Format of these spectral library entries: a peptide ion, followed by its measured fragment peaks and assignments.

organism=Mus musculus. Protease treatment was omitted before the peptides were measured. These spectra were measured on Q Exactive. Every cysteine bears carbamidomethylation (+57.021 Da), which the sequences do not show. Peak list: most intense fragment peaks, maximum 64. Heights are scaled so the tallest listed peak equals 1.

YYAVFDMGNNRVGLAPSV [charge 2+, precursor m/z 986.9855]
110.072 : 0.097
120.081 : 0.214 = imm(F)
126.055 : 0.050
129.102 : 0.367 = int. VG-CO
130.065 : 0.048
133.043 : 0.049
136.076 : 0.573 = imm(Y)
138.055 : 0.103
141.102 : 0.040 = int. AP-CO
143.118 : 0.080 = int. AV-CO
157.097 : 0.067 = int. VG
159.092 : 0.138
169.097 : 0.051 = int. AP
169.133 : 0.054
171.113 : 0.060 = int. AV
183.148 : 0.027
185.092 : 0.253 = int. PS
204.087 : 0.079
205.118 : 0.116 = y_2
223.107 : 0.063
226.117 : 0.029
233.128 : 0.043
235.107 : 0.056 = int. YA
284.160 : 0.026 = y_3-H2O
299.138 : 0.290 = a_2
302.171 : 1.000 = y_3
327.133 : 0.552 = b_2
357.139 : 0.030
373.208 : 0.135 = y_4
398.170 : 0.674 = b_3
469.246 : 0.096 = a_4
497.240 : 0.072 = b_4
545.239 : 0.049
568.288 : 0.030
798.475 : 0.029 = y_8
912.505 : 0.030
919.437 : 0.029 = b_17-H2O++
1011.264 : 0.035
1021.175 : 0.029
1026.552 : 0.027 = y_10
1082.877 : 0.048
1083.590 : 0.332 = y_11
1106.542 : 0.031
1146.565 : 0.028
1170.612 : 0.032
1175.539 : 0.063
1214.621 : 0.282 = y_12
1257.589 : 0.034
1274.597 : 0.031
1329.651 : 0.324 = y_13
1331.583 : 0.064 = b_11
1345.653 : 0.054
1476.728 : 0.566 = y_14
1478.711 : 0.062
1572.759 : 0.029
1573.738 : 0.034
1575.760 : 0.085
1600.728 : 0.064
1602.720 : 0.031
1643.775 : 0.082
1646.813 : 0.051 = y_16
1647.786 : 0.044
1671.797 : 0.270 = b_15
1672.775 : 0.208
Match confidence: very strong, 99%

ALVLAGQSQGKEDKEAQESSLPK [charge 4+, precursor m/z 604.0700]
101.069 : 0.030
102.055 : 0.019 = imm(E)
110.072 : 0.024
120.081 : 0.019
129.066 : 0.017 = int. AG
129.102 : 0.139 = y_1-H2O
130.086 : 0.012 = y_1-NH3
136.075 : 0.033
147.112 : 0.027 = y_1
157.133 : 0.268 = a_2
171.076 : 0.020
185.128 : 0.281 = b_2
185.164 : 0.121 = int. LV-CO
186.087 : 0.025 = int. GQ
213.159 : 0.076 = int. LV
219.079 : 0.022
226.154 : 0.039 = y_2-H2O
239.174 : 0.031
244.165 : 0.149 = y_2
256.164 : 0.011
257.124 : 0.015 = int. AGQ
284.197 : 0.119 = b_3
355.233 : 0.014
397.281 : 0.014 = b_4
531.316 : 0.017 = y_5
660.357 : 0.030 = y_6
690.349 : 0.013
710.693 : 0.028 = y_20+++
722.693 : 0.011
723.710 : 0.011
743.716 : 0.015 = y_21+++
788.414 : 0.027 = y_7
859.450 : 0.047 = y_8
973.472 : 0.017 = y_18++
988.490 : 0.026 = y_9
992.519 : 0.012
1051.571 : 0.059
1116.568 : 0.033
1158.540 : 0.020
1160.619 : 0.015
1231.615 : 0.033 = y_11
1545.763 : 0.082 = y_14
1656.802 : 0.026 = y_15-NH3
1673.831 : 0.032 = y_15
1744.837 : 0.020
1755.811 : 0.026
1760.861 : 0.202 = y_16
1773.833 : 0.030
1812.040 : 0.149
1812.440 : 0.086
1869.902 : 0.018
1870.913 : 0.048 = y_17-H2O
1887.911 : 0.038
1927.931 : 0.055 = y_18-H2O
1945.937 : 0.485 = y_18
1998.957 : 0.063 = y_19-H2O
2016.981 : 1.000 = y_19
2066.983 : 0.051
2113.043 : 0.066 = y_20-NH3
2129.069 : 0.017
2130.065 : 0.618 = y_20
2166.062 : 0.086
2229.133 : 0.305 = y_21
2245.089 : 0.018
Match confidence: very strong, 99%

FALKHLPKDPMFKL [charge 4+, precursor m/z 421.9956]
104.053 : 0.039 = imm(M)
110.072 : 0.060 = imm(H)
115.087 : 0.036
120.081 : 1.000 = imm(F)
123.117 : 0.052
129.102 : 0.623
132.102 : 0.055 = y_1
136.076 : 0.035
143.094 : 0.048
157.134 : 0.045
166.087 : 0.041
171.149 : 0.027
191.118 : 0.136 = a_2
202.107 : 0.086
205.102 : 0.042
219.113 : 0.070 = b_2
223.155 : 0.026
226.155 : 0.061 = int. PK
229.101 : 0.033 = int. PM
231.124 : 0.076
242.185 : 0.038 = y_2-H2O
260.197 : 0.087 = y_2
276.171 : 0.125 = int. FK
284.518 : 0.026
284.684 : 0.028
294.181 : 0.025
323.171 : 0.028
341.182 : 0.044 = int. PKD
379.246 : 0.029 = int. LKH
407.267 : 0.095 = y_3
432.275 : 0.031
485.288 : 0.031
499.302 : 0.059
501.293 : 0.061
503.947 : 0.032
504.275 : 0.065
522.274 : 0.037
538.307 : 0.029 = y_4
563.366 : 0.064
579.341 : 0.134 = b_5-H2O
597.343 : 0.028 = b_5
635.360 : 0.292 = y_5
682.440 : 0.043 = a_6
710.431 : 0.040 = b_6
716.346 : 0.053 = int. PKDPMF
750.388 : 0.030 = y_6
768.466 : 0.038
832.498 : 0.058
844.435 : 0.040
885.529 : 0.035
903.536 : 0.081
975.529 : 0.215 = y_8
1032.599 : 0.082 = b_9-H2O
1050.613 : 0.185 = b_9
1065.656 : 0.064
1088.624 : 0.057 = y_9
1147.655 : 0.026 = b_10
1202.704 : 0.089
1265.772 : 0.065
1278.701 : 0.051 = b_11
1466.850 : 0.073 = y_12
1537.892 : 0.164 = y_13
1682.859 : 0.056
1684.947 : 0.122
Match confidence: very strong, 99%

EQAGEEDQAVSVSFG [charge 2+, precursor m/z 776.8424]
101.071 : 0.062 = imm(Q)
102.055 : 0.133 = a_1
110.072 : 0.140
120.081 : 1.000 = imm(F)
129.066 : 0.091 = int. AG
129.103 : 0.308
130.050 : 0.042
136.076 : 0.102
147.077 : 0.083
159.092 : 0.032
159.113 : 0.111 = int. VS-CO
169.097 : 0.066 = int. VS-H2O
171.113 : 0.035 = int. AV
187.072 : 0.050 = int. GE
187.108 : 0.156 = int. VS
201.087 : 0.035
201.123 : 0.033
205.102 : 0.030
207.113 : 0.554 = int. SF-CO
213.087 : 0.039
223.107 : 0.494 = y_2
227.103 : 0.048
235.108 : 0.489 = int. SF
240.098 : 0.160 = b_2-H2O
240.135 : 0.062
241.082 : 0.060 = b_2-NH3
244.092 : 0.069 = int. DQ
256.128 : 0.253 = int. SVS-H2O
258.108 : 0.146 = b_2
259.092 : 0.041 = int. EE
274.141 : 0.108 = int. SVS
310.139 : 0.338 = y_3
311.136 : 0.116 = b_3-H2O
315.130 : 0.063 = int. DQA
316.115 : 0.056 = int. GEE
355.124 : 0.044
359.120 : 0.046
368.155 : 0.032 = b_4-H2O
403.198 : 0.065
430.157 : 0.107
444.175 : 0.073 = int. EDQA
496.244 : 0.041 = y_5
497.194 : 0.131 = b_5-H2O
502.182 : 0.051
515.211 : 0.057 = b_5
598.244 : 0.043
626.242 : 0.046 = b_6-H2O
630.236 : 0.084
644.254 : 0.046 = b_6
701.274 : 0.067
741.278 : 0.046
800.341 : 0.062
887.069 : 0.039
887.338 : 0.096 = b_8
901.405 : 0.040
922.357 : 0.044
929.224 : 0.031
940.365 : 0.347 = b_9-H2O
958.372 : 0.486 = b_9
1039.427 : 0.044 = b_10-H2O
1057.436 : 0.377 = b_10
1126.458 : 0.253 = b_11-H2O
1313.558 : 0.032 = b_13-NH3
1552.744 : 0.067
Match confidence: very strong, 99%